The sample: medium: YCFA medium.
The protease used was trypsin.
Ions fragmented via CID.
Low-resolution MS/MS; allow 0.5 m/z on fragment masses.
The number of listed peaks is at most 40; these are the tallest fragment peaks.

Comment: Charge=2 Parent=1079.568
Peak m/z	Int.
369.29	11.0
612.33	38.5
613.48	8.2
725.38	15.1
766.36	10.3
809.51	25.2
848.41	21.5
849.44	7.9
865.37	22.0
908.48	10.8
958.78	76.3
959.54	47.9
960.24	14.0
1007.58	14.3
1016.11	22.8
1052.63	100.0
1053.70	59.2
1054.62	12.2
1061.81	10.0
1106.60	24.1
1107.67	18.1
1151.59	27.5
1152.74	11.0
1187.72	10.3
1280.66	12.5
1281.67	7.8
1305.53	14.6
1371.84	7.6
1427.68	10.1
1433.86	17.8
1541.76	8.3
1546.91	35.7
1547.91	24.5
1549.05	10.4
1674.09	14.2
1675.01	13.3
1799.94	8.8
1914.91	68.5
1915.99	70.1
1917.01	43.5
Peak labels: 612.33 -> y6; 613.48 -> y6 M+1; 725.38 -> y7; 1007.58 -> b8; 1052.63 -> y10; 1053.70 -> y10 M+1; 1106.60 -> b9; 1107.67 -> b9 M+1; 1151.59 -> y11; 1152.74 -> y11 M+1; 1280.66 -> y12; 1281.67 -> y12 M+1; 1427.68 -> y13; 1433.86 -> b12; 1541.76 -> y14; 1546.91 -> b13; 1547.91 -> b13 M+1; 1799.94 -> b16; 1914.91 -> b17; 1915.99 -> b17 M+1; 1917.01 -> y17
What it could be:
#1 KIPMFNFEVPTELPGVDPK [high]
Modified residues: none; Monoisotopic mass: 2157.1180 Da; Cleavages seen: 10 of 18; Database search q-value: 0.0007; Protein match: Phosphoenolpyruvate carboxykinase (ATP) (pckA, A0A1M6AEM9); Species: Butyrivibrio fibrisolvens